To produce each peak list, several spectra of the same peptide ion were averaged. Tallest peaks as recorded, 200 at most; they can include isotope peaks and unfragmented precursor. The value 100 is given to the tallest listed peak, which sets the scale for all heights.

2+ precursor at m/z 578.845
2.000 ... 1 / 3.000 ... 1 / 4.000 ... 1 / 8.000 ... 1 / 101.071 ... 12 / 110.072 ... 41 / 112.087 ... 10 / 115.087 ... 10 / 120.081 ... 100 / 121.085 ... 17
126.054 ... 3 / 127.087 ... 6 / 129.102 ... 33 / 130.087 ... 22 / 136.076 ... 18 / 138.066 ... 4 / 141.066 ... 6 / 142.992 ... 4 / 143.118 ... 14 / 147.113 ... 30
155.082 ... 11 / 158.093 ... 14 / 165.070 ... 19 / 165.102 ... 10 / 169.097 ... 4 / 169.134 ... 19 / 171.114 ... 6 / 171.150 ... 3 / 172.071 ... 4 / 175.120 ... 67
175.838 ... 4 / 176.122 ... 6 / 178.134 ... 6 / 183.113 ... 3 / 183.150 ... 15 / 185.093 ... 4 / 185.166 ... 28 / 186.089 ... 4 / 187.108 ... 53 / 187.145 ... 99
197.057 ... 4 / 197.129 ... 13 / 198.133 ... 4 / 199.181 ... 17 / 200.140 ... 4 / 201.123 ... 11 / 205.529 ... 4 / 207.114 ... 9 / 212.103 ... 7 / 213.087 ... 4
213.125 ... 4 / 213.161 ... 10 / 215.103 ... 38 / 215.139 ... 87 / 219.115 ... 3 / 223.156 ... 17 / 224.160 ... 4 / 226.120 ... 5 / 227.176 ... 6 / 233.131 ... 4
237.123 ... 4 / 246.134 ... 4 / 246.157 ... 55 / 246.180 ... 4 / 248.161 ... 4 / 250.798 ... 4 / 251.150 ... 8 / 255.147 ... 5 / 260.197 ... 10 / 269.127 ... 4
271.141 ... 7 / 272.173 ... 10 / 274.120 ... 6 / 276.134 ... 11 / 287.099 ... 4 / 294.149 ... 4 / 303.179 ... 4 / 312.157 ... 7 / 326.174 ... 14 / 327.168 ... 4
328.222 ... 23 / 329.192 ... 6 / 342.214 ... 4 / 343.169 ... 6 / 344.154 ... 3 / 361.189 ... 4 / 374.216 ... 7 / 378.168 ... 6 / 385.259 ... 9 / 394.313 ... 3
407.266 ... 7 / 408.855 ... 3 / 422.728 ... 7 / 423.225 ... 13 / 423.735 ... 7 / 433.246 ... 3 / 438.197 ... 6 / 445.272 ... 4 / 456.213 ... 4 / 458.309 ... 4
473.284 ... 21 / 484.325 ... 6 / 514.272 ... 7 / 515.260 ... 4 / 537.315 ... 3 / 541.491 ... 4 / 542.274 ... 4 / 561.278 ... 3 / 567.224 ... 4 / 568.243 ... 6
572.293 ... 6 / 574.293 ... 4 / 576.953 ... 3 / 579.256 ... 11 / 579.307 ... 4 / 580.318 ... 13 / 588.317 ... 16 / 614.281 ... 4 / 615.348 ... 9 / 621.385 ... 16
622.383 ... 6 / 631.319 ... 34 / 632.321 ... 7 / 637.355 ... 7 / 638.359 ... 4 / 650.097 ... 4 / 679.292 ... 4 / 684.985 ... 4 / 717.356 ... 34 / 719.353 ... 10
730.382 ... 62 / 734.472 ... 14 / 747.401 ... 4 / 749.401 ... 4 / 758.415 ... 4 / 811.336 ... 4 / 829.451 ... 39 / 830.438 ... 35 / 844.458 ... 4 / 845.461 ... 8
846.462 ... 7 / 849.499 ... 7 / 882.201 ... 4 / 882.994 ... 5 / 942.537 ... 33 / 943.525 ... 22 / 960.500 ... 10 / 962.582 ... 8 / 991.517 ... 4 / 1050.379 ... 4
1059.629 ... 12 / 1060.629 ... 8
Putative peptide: PPLDIHVLPR
How sure: 99%
Chemical formula: C54H89N15O13; Intensity explained: 15%; Cleavages seen: 9 of 9; Source protein: Protein FdhE (fdhE, P13024); Residues: 90-99; Species: Escherichia coli; Order not shown by the fragments: none
Peak annotations: 110.072 H immonium, 112.087 R-17 immonium, 158.093 y1-17, 175.120 y1, 176.122 y1+i, 255.147 y2-17, 272.173 y2, 385.259 y3, 423.225 b4, 473.284 y8-17^2, 484.325 y4, 621.385 y5, 622.383 y5+i, 734.472 y6, 849.499 y7, 962.582 y8, 1059.629 y9, 1060.629 y9+i

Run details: Biological source: Escherichia coli. The fragmentation method was HCD.